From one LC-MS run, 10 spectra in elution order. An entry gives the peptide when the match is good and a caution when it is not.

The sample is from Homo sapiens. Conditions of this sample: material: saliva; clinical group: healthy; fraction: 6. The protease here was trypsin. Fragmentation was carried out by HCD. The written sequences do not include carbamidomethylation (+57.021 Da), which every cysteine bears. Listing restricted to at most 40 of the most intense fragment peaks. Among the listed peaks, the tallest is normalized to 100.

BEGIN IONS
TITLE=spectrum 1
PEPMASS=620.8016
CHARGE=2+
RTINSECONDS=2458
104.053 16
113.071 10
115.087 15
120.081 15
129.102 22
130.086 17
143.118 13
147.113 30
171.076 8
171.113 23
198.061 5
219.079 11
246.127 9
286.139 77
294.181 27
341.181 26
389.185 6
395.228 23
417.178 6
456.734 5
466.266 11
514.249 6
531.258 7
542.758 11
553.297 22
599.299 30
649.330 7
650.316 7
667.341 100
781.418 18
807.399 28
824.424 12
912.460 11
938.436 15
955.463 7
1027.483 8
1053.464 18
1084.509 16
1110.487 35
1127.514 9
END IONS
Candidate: LGDMR(cit)NSATFK - 98%
Assignments: immonium M (104.053), immonium F (120.081), y1-H2O (129.102), y1-NH3 (130.086), a2 (143.118), y1 (147.113), b2 (171.113), b3 (286.139), y2 (294.181), a4 (389.185), y3 (395.228), b4 (417.178), y4 (466.266), y5 (553.297), y6-H2O (649.330), y6-NH3 (650.316), y6 (667.341), y7-NH3 (807.399), y7 (824.424), y8-NH3 (938.436), y8 (955.463), y9-NH3 (1053.464), y10-NH3 (1110.487), y10 (1127.514)

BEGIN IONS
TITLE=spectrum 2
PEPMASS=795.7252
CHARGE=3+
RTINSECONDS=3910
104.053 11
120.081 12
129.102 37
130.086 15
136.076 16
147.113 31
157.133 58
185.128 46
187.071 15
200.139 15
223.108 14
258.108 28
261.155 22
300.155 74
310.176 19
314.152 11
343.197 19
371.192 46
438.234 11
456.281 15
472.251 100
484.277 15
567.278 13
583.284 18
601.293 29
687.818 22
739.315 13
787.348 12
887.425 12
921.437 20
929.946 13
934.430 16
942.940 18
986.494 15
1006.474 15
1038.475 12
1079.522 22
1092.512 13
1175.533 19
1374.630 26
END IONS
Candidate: LADALQELRAQ(deam)HEDQVEQYK - 60% or LADALQ(deam)ELRAQHEDQVEQYK - 25% or LADALQELR(cit)AQHEDQVEQYK - 10%
The doubt is over which residue is modified.
Assignments, assuming the first: y1-H2O (129.102), y1-NH3 (130.086), immonium Y (136.076), y1 (147.113), a2 (157.133), b2 (185.128), internal AD (187.071), internal QE (258.108), b3 (300.155), y2 (310.176), a4 (343.197), b4 (371.192), y3 (438.234), a5 (456.281), b5 (484.277), y4 (567.278), y14^2+ (887.425), y15-NH3^2+ (942.940), y8 (1038.475), y18-NH3^2+ (1092.512), y9 (1175.533)

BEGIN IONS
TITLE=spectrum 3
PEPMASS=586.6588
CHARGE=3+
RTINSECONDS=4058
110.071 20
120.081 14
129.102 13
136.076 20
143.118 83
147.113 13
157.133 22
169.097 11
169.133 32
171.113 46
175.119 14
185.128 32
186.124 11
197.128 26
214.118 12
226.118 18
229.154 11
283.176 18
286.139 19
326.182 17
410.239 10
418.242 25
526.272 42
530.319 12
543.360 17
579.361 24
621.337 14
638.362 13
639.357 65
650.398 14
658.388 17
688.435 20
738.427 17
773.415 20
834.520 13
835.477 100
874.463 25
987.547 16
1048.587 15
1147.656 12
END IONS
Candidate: GLDPAR(cit)VNVPVIGGHAGK - 55% or GLDPARVN(deam)VPVIGGHAGK - 45%
The doubt is over which residue is modified.
Assignments, assuming the first: immonium H (110.071), y1-H2O (129.102), a2 (143.118), y1 (147.113), internal PA (169.097), internal VP-CO (169.133), b2 (171.113), y2-H2O (186.124), internal VP (197.128), internal VN (214.118), b3 (286.139), internal PAR(cit) (326.182), internal VNVP (410.239), y9^2+ (418.242), y6 (526.272), internal PAR(cit)VNV (638.362), y7 (639.357), y8 (738.427), y9 (835.477), y11 (1048.587), y12 (1147.656)

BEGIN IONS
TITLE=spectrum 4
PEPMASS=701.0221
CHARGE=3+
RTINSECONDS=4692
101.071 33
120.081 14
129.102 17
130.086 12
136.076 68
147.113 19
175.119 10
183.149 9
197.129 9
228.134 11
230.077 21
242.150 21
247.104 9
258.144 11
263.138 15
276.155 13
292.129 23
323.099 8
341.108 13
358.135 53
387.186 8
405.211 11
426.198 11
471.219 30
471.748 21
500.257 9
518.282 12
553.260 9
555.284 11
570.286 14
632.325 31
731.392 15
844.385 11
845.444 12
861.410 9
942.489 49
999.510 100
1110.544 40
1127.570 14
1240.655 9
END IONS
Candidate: NN(deam)QLVAGYLQGPNVNLEEK - 75% or N(deam)NQLVAGYLQGPNVNLEEK - 20%
The doubt is over which residue is modified.
Assignments, assuming the first: immonium Q (101.071), y1-H2O (129.102), y1-NH3 (130.086), immonium Y (136.076), y1 (147.113), internal NL (228.134), b2 (230.077), internal QL (242.150), y2-H2O (258.144), y2 (276.155), internal AGY (292.129), b3-NH3 (341.108), b3 (358.135), y3-H2O (387.186), internal YLQ (405.211), b4 (471.219), y8^2+ (471.748), y9^2+ (500.257), y4 (518.282), b5-NH3 (553.260), y10-H2O^2+ (555.284), b5 (570.286), y5 (632.325), y6 (731.392), b8-NH3 (844.385), y7 (845.444), b8 (861.410), y8 (942.489), y9 (999.510), y10-NH3 (1110.544), y10 (1127.570), y11 (1240.655)

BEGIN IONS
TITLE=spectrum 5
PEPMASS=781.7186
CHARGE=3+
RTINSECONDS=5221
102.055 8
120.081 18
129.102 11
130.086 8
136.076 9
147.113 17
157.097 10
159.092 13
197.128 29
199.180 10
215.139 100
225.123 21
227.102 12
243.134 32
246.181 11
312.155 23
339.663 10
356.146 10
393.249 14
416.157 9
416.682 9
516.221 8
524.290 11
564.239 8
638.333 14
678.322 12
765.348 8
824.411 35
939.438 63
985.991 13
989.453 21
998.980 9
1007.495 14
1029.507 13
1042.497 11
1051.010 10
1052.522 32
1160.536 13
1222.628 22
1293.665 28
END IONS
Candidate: ELSPEEAHR(cit)AGLIDWNMFVK - 99%
Assignments: a1 (102.055), immonium F (120.081), y1-H2O (129.102), y1-NH3 (130.086), y1 (147.113), immonium W (159.092), y3^2+ (197.128), a2 (215.139), b2-H2O (225.123), internal PE (227.102), b2 (243.134), y2 (246.181), b3-H2O (312.155), internal PEE (356.146), y3 (393.249), internal DWN (416.157), y4 (524.290), internal PEEAH (564.239), y5 (638.333), y6 (824.411), y7 (939.438), y17-NH3^2+ (998.980), y17^2+ (1007.495), y18-NH3^2+ (1042.497), y18^2+ (1051.010), y8 (1052.522), b11-H2O (1160.536), y10 (1222.628), y11 (1293.665)

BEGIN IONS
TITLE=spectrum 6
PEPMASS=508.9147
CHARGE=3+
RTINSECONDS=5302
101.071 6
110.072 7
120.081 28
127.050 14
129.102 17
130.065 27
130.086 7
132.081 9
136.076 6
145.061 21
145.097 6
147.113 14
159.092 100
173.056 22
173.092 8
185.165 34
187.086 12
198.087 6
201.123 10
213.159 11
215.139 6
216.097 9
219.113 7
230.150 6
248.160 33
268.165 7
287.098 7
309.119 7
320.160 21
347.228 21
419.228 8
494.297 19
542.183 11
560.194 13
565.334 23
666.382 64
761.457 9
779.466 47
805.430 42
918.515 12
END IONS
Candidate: DGNGN(deam)TWLTAFVTK - 55% or DGN(deam)GNTWLTAFVTK - 45%
The doubt is over which residue is modified.
Assignments, assuming the first: immonium F (120.081), y1-H2O (129.102), y1-NH3 (130.086), a2 (145.061), internal TA-CO (145.097), y1 (147.113), immonium W (159.092), b2 (173.056), internal TA (173.092), internal VT (201.123), internal LT (215.139), internal AF (219.113), y2-H2O (230.150), y2 (248.160), b3 (287.098), internal TAF (320.160), y3 (347.228), internal TAFV (419.228), y4 (494.297), b6-H2O (542.183), b6 (560.194), y5 (565.334), y6 (666.382), y7-H2O (761.457), y7 (779.466)

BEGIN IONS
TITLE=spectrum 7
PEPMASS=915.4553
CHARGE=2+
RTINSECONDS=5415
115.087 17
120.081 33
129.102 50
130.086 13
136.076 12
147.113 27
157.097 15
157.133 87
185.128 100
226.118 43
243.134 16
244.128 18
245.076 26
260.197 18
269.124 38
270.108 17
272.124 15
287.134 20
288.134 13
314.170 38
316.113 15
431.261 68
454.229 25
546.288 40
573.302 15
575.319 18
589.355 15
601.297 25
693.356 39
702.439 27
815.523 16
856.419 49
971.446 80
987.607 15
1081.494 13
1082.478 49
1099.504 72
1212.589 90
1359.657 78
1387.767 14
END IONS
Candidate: ALER(cit)FLQDYFDGNLK - 99%
Assignments: immonium F (120.081), y1-H2O (129.102), y1-NH3 (130.086), immonium Y (136.076), y1 (147.113), a2 (157.133), b2 (185.128), internal LE (243.134), y2 (260.197), internal ER(cit)-H2O (269.124), internal ER(cit) (287.134), b3 (314.170), y4 (431.261), b4-NH3 (454.229), y5 (546.288), b5-NH3 (601.297), y6 (693.356), y7 (856.419), y8 (971.446), y9-H2O (1081.494), y9-NH3 (1082.478), y9 (1099.504), y10 (1212.589), y11 (1359.657)

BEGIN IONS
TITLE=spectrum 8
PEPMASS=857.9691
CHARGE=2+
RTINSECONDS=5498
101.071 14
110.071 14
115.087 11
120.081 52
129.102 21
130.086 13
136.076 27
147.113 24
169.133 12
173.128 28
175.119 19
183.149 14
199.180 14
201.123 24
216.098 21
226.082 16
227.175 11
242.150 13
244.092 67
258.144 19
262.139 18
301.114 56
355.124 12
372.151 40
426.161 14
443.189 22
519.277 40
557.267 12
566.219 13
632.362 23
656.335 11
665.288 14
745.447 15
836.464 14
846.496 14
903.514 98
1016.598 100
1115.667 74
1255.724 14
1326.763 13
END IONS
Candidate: NEGAAR(cit)VIGTLLGTVDK - 99%
Assignments: y1-H2O (129.102), y1-NH3 (130.086), y1 (147.113), internal TV-CO (173.128), internal LL-CO (199.180), internal TV (201.123), a2 (216.098), b2-H2O (226.082), internal LL (227.175), b2 (244.092), internal GTV (258.144), y2 (262.139), b3 (301.114), b4-NH3 (355.124), b4 (372.151), b5-NH3 (426.161), b5 (443.189), y5 (519.277), y6 (632.362), y7 (745.447), y8 (846.496), y9 (903.514), y10 (1016.598), y11 (1115.667), y12-NH3 (1255.724), y13-NH3 (1326.763)

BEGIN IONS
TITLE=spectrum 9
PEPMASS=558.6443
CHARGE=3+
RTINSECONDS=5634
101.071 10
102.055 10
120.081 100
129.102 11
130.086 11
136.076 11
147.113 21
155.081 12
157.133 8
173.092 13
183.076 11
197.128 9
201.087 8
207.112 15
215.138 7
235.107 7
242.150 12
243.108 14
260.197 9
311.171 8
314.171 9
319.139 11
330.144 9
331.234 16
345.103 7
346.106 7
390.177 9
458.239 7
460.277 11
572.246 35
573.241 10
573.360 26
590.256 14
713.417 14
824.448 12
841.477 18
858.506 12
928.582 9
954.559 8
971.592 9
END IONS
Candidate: EAFGNALLQR(cit)LEALK - 70% or EAFGNALLQ(deam)RLEALK - 30%
The doubt is over which residue is modified.
Assignments, assuming the first: immonium Q (101.071), a1 (102.055), immonium F (120.081), y1-H2O (129.102), y1-NH3 (130.086), y1 (147.113), a2 (173.092), b2-H2O (183.076), b2 (201.087), internal LQ (242.150), internal GNA (243.108), y2 (260.197), internal LEA (314.171), internal FGN (319.139), b3-H2O (330.144), y3 (331.234), internal AFGN (390.177), y4 (460.277), b6-H2O (572.246), y5 (573.360), b6 (590.256), y6-NH3 (713.417), y7-NH3 (841.477), y7 (858.506), y8-NH3 (954.559), y8 (971.592)

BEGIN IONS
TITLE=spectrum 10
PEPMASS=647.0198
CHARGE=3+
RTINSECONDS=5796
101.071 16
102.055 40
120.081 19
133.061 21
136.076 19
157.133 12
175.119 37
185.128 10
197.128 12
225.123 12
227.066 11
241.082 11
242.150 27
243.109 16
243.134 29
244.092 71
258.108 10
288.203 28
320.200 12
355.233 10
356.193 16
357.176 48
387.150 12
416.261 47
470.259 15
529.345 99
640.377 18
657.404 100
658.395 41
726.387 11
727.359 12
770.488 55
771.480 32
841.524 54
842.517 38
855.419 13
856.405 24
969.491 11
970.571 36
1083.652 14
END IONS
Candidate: N(deam)QLLQEELEALQLQLR - 75% or NQ(deam)LLQEELEALQLQLR - 20%
The doubt is over which residue is modified.
Assignments, assuming the first: immonium Q (101.071), immonium E (102.055), internal AL-CO (157.133), y1 (175.119), internal AL (185.128), internal EL-H2O (225.123), b2-NH3 (227.066), internal QL (242.150), internal EL (243.134), b2 (244.092), internal QE (258.108), y2 (288.203), internal QLL (355.233), b3 (357.176), internal QEE (387.150), y3 (416.261), b4 (470.259), y4 (529.345), y5-NH3 (640.377), y5 (657.404), b6 (727.359), y6 (770.488), y7 (841.524), b7 (856.405), b8 (969.491), y8 (970.571), y9 (1083.652)